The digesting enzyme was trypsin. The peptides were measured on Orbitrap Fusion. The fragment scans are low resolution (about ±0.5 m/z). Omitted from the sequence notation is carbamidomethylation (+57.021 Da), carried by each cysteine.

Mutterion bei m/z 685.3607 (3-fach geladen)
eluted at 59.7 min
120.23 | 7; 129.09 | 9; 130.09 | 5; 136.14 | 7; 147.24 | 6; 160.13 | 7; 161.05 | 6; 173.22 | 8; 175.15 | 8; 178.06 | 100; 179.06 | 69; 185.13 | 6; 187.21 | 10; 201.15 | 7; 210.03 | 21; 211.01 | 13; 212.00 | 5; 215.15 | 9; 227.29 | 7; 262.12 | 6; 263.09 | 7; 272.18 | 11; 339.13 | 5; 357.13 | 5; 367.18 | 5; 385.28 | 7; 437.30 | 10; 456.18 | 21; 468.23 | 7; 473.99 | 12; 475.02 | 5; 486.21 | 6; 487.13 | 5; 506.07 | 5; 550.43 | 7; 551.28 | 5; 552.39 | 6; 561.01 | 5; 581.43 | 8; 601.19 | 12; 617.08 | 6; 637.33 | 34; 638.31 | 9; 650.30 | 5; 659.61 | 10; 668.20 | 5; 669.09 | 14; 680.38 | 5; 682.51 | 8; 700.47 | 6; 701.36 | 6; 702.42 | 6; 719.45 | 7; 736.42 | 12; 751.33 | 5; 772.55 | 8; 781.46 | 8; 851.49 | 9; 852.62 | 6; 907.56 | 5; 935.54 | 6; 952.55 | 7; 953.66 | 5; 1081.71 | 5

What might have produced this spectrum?
#1 STTITLTPSAETDVSLVYR: 0.99

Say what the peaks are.
637.33 = y5+, 669.09 = y12++, 736.42 = y6+, 272.18 = b3-H2O+, 437.30 = y3+, 638.31 = y5+ M+1, 851.49 = y7+, 175.15 = y1+, 952.55 = y8+, 136.14 = immonium Y, 385.28 = b4-H2O+, 550.43 = y4+, 935.54 = y8-NH3+, 852.62 = y7+ M+1, 262.12 = a3+, 1081.71 = y9+, 953.66 = y8+ M+1

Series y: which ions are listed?
y1, y3, y4, y5, y6, y7, y8, y9 and y12.

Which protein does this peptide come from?
Multiple epidermal growth factor-like domains protein 8 (MEGF8, Q7Z7M0), residues 705 to 723.